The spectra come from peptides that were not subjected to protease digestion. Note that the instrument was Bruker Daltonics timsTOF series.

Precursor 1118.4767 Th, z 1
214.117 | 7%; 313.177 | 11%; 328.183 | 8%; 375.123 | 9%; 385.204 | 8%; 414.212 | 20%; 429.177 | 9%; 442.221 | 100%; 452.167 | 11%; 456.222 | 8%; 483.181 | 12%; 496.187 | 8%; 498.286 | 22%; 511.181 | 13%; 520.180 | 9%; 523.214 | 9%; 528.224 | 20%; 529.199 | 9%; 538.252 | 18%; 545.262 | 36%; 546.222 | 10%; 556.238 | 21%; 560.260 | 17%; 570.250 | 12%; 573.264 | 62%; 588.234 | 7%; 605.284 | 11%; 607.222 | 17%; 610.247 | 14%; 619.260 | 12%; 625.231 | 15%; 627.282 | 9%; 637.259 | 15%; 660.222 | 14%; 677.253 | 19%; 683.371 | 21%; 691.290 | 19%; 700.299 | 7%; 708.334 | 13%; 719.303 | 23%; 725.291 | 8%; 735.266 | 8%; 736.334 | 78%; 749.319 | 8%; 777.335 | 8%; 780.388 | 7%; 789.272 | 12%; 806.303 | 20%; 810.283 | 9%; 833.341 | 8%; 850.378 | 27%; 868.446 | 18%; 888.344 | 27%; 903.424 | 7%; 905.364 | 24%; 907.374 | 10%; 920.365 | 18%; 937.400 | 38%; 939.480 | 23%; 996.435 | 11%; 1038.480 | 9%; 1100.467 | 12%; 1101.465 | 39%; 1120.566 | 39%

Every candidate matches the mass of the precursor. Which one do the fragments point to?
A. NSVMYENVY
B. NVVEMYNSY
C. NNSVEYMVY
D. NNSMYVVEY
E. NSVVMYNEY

NVVEMYNSY, listed as B.

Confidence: 0.99
Fragment assignments: 214.117 -> b2+; 313.177 -> b3+; 328.183 -> internal VVE; 442.221 -> b4+; 496.187 -> internal MYNS; 523.214 -> internal VEMY; 528.224 -> y4-H2O+; 529.199 -> y4-NH3+; 546.222 -> y4+; 556.238 -> b5-NH3+; 573.264 -> b5+; 660.222 -> y5-NH3+; 677.253 -> y5+; 708.334 -> a6+; 719.303 -> b6-NH3+; 736.334 -> b6+; 789.272 -> y6-NH3+; 806.303 -> y6+; 833.341 -> b7-NH3+; 850.378 -> b7+; 888.344 -> y7-NH3+; 905.364 -> y7+; 920.365 -> b8-NH3+; 937.400 -> b8+; 1100.467 -> p-H2O+; 1101.465 -> p-NH3+